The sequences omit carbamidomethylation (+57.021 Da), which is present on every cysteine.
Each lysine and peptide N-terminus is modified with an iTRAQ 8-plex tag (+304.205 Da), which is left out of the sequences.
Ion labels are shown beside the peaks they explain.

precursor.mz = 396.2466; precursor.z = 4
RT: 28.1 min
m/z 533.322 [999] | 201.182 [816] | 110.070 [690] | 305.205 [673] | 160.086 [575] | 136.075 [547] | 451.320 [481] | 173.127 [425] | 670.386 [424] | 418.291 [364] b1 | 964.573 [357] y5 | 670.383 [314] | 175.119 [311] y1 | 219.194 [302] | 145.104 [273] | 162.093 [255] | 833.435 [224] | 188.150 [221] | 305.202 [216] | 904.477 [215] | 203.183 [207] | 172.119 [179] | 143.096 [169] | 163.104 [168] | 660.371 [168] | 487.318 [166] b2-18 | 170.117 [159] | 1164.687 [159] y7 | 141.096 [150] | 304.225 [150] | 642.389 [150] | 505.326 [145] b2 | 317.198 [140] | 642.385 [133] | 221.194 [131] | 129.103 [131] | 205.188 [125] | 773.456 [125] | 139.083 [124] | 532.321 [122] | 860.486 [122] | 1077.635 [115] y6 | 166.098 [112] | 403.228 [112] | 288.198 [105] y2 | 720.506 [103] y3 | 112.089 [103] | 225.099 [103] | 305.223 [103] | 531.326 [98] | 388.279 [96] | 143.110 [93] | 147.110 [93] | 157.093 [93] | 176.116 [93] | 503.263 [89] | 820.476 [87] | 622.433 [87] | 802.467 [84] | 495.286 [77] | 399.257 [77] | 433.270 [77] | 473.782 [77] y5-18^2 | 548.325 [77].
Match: LSIEDKIR
How sure: very likely, 90%
Modifications: only the fixed ones; Calculated mass: 1580.9711 Da; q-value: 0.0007; Protein: C-1-tetrahydrofolate synthase, cytoplasmic (Mthfd1, Q922D8); Residues: 820-827; Organism: Mus musculus; Neutral mass: 1580.957 Da

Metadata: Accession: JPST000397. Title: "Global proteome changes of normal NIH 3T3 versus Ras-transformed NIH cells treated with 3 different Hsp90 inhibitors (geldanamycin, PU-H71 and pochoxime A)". Sampled organism(s): Mus musculus. Recorded for this sample: material: cultured fibroblast cells; time: 24 h treatment; medium: DMEM with 10% fetal bovine serum; mixed in run: normal NIH-3T3 and Ras-transformed NIH-3T3 cells treated with vehicle (DMSO), geldanamycin, PU-H71 or pochoxime A. enzyme=trypsin. Instrument: TripleTOF 5600.